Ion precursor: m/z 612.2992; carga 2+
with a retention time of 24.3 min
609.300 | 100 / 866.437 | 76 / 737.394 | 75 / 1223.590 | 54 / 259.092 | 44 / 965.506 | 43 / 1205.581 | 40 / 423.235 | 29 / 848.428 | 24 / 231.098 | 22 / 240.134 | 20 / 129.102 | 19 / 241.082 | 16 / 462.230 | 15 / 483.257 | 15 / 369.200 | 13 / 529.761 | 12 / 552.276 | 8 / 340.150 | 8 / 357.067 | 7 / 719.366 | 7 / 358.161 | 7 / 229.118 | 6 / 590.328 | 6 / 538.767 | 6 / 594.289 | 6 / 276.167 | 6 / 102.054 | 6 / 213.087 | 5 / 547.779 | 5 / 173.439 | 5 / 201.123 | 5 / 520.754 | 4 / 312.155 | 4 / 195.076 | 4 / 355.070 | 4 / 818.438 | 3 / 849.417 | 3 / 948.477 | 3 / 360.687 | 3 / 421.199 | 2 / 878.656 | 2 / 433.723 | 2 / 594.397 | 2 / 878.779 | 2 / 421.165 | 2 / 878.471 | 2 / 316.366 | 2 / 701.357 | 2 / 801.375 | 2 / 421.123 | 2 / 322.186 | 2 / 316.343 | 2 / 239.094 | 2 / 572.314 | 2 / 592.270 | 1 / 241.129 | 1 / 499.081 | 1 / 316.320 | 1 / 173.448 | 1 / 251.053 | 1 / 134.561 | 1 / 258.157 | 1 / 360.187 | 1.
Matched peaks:
ion	m/z
y2	322.186
y3	423.235
y4	552.276
y5	609.300
y6	737.394
y6(2+)	369.200
y7	866.437
y7(2+)	433.723
y8	965.506
y8(2+)	483.257
y9(2+)	547.779
b2	259.092
b3	358.161
b9(2+)	529.761
y5-17	592.270
y6-17(2+)	360.687
y7-18	848.428
y7-17	849.417
y8-17	948.477
y9-18(2+)	538.767
b2-18	241.082
b3-18	340.150
b9-18(2+)	520.754
a1	102.054
a2	231.098
prec	1223.590
int(EV-28)	201.123
int(EV)	229.118
int(TR)	258.157
Peptide: EEVEKGETRF
Estimated probability: 99%
Other contenders: none close
PTMs: none; Precursor mass error: +0.7 ppm; Bonds covered: 9 of 9; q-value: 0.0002; Protein: Beclin-1 (BECN1, Q14457); Residues: 381-390; Observed mass: 1222.584 Da; Residues whose order the peaks leave open: none

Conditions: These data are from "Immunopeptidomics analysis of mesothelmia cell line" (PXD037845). The biological source of the sample is Homo sapiens. The peptides were not produced by a protease digestion step. These spectra were measured on Orbitrap Fusion.